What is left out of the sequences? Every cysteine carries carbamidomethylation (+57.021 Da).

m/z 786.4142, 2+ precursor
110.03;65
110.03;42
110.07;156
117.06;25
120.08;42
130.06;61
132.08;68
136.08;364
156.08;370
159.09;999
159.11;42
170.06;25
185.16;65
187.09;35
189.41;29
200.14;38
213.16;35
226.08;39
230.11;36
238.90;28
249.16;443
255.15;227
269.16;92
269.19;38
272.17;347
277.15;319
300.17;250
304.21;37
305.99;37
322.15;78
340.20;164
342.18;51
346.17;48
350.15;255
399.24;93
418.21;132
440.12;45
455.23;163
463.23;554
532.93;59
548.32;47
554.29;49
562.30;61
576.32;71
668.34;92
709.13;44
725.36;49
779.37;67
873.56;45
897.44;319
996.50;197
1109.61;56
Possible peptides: {"LYWLVTQNVDALH": "very high, 99%"}
Chemical formula: C74H110N18O20; Mass error: -0.3 ppm; Explained intensity: 81%; Organism: Homo sapiens; Neutral mass: 1570.814 Da; Residues the ladder does not order: L1-Y2, T6-Q7
Fragment matches:
* 159.09 = W immonium
* 463.23 = b3
* 249.16 = a2
* 156.08 = y1
* 136.08 = Y immonium
* 272.17 = int. WL-CO
* 277.15 = b2
* 897.44 = y8
* 350.15 = int. YW
* 300.17 = int. WL
* 996.50 = y9
* 340.20 = y3
* 455.23 = y4
* 110.07 = H immonium
* 399.24 = int. WLV
* 269.16 = y2
* 668.34 = y6
* 322.15 = int. YW-CO
* 576.32 = b4
* 779.37 = y7-NH3
* 185.16 = int. LV-CO
* 562.30 = int. YWLV
* 342.18 = int. QNV
* 554.29 = y5
* 548.32 = a4
* 230.11 = int. TQ
* 213.16 = int. LV

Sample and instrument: The biological source of the sample is Homo sapiens. Fragmented using HCD.